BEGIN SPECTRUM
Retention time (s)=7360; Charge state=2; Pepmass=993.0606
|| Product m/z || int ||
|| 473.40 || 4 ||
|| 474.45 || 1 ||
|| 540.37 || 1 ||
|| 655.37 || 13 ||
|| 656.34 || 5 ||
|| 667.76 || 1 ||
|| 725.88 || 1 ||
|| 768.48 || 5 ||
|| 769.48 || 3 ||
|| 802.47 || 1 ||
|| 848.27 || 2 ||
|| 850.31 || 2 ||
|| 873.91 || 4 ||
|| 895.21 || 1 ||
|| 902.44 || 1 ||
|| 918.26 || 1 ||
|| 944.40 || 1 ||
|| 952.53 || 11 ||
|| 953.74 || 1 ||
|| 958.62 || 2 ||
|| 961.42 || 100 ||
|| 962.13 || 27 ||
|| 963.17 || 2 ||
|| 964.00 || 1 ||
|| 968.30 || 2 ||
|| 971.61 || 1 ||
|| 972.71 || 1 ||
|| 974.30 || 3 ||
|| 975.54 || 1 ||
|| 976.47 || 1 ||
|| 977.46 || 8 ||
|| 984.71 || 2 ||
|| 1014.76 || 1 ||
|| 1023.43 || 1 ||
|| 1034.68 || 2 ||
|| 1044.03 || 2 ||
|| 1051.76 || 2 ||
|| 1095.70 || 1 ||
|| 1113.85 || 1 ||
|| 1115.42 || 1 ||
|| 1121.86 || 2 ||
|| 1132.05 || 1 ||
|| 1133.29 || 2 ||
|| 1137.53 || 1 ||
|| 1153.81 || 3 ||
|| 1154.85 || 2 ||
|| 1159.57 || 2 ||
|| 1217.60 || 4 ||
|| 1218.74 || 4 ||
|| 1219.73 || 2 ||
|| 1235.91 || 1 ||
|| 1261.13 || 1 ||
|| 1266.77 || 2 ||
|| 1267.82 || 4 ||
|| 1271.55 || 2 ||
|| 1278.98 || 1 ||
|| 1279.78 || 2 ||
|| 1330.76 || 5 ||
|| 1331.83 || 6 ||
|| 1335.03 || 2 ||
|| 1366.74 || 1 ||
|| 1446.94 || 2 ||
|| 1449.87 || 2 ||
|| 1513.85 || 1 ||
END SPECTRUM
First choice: [+229.1629]-GPGVDLPSVNLSM[+15.9949]PK[+229.1629]
Probability correct: 0.90
Modifications: a TMT 6/10/11-plex tag on the N-terminus, oxidation on M13 and a TMT 6/10/11-plex tag on K15
Chemical formula: C82[13C]8H151N19[15N]2O26S
Cleavages seen: 5 of 14
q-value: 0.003
Residues the ladder does not order: G1-D5, P7-S8, N10-M13, P14-K15
Fragment matches: 473.40 -> y2, 474.45 -> y2 isotope, 655.37 -> b5, 656.34 -> b5 isotope, 768.48 -> b6, 769.48 -> b6 isotope, 952.53 -> b8, 1051.76 -> b9, 1217.60 -> y9, 1330.76 -> y10

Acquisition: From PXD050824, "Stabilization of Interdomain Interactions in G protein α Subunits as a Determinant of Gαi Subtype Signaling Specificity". The material is from Homo sapiens. The enzyme used for digestion was trypsin. For these measurements the instrument was Orbitrap Fusion and fragmentation was done by CID. Fragment tolerance: 0.5 m/z.